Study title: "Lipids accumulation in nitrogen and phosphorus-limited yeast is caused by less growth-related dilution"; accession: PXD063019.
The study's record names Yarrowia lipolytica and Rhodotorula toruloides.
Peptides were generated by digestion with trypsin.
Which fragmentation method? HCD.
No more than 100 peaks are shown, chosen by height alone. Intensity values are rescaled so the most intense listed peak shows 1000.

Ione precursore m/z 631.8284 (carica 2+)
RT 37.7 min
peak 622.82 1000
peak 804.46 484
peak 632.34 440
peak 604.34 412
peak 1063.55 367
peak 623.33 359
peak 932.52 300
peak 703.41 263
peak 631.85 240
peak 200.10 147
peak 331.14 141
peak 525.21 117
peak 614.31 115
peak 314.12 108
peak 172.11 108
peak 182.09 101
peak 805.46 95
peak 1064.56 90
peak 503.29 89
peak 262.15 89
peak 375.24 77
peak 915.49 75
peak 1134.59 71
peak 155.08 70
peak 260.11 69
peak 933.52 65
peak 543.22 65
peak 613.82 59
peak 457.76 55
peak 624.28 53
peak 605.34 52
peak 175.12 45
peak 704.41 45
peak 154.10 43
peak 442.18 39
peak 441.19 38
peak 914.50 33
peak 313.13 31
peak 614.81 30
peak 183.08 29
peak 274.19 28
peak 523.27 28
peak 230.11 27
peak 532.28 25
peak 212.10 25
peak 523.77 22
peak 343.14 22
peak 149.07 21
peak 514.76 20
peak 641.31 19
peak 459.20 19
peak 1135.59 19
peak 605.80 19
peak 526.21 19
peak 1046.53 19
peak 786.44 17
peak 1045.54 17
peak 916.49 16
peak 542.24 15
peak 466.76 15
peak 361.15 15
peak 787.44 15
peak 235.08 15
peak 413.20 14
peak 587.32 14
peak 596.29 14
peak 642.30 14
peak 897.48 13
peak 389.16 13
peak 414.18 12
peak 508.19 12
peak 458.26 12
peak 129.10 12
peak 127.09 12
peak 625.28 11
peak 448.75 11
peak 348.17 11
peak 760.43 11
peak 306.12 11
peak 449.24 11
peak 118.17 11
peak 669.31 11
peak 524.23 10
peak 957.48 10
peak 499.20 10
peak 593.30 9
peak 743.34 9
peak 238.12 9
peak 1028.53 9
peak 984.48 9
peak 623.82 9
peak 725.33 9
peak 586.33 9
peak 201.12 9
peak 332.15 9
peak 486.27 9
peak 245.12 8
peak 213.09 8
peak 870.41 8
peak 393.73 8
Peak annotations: parent-H2O++ = 622.82; y7 = 804.46; y5 = 604.34; y9 = 1063.55; parent-H2O++ M+1 = 623.33; y8 = 932.52; y6 = 703.41; b2 = 200.10; b3 = 331.14; b3-NH3 = 314.12; a2 = 172.11; b2-H2O = 182.09; y7 M+1 = 805.46; y9 M+1 = 1064.56; y4 = 503.29; y2 = 262.15; y3 = 375.24; y8-NH3 = 915.49; y10 = 1134.59; internal-MQ = 260.11; y8 M+1 = 933.52; b5-NH3 = 543.22; y8-H2O++ = 457.76; y5 M+1 = 605.34; y1 = 175.12; y6 M+1 = 704.41; b4-NH3 = 442.18; b4-H2O = 441.19; y8-H2O = 914.50; b3-H2O = 313.13; b2-NH3 = 183.08; y9-H2O++ = 523.27; internal-QT = 230.11; y9++ = 532.28; internal-QT-H2O = 212.10; y9-H2O++ M+1 = 523.77; internal-MQT-H2O = 343.14; b6-H2O = 641.31; b4 = 459.20; y10 M+1 = 1135.59; y9-NH3 = 1046.53; y7-H2O = 786.44; y9-H2O = 1045.54; y8-NH3 M+1 = 916.49; b5-H2O = 542.24; y8++ = 466.76; internal-MQT = 361.15; y5-NH3 = 587.32; y8-H2O++ M+1 = 458.26; b7-NH3 = 743.34; b9-NH3 = 984.48; y5-H2O = 586.33; internal-TV = 201.12; b3 M+1 = 332.15; y4-NH3 = 486.27; y2-NH3 = 245.12; b8-H2O = 870.41; y7-H2O++ = 393.73
Likeliest peptide: QAMQTVTQLSR [very strong, 99%]
Modifications: none
Molecular formula: C51H91N17O18S
Intensity explained: 77%
Measured neutral mass: 1261.642 Da
Residues the ladder does not order: none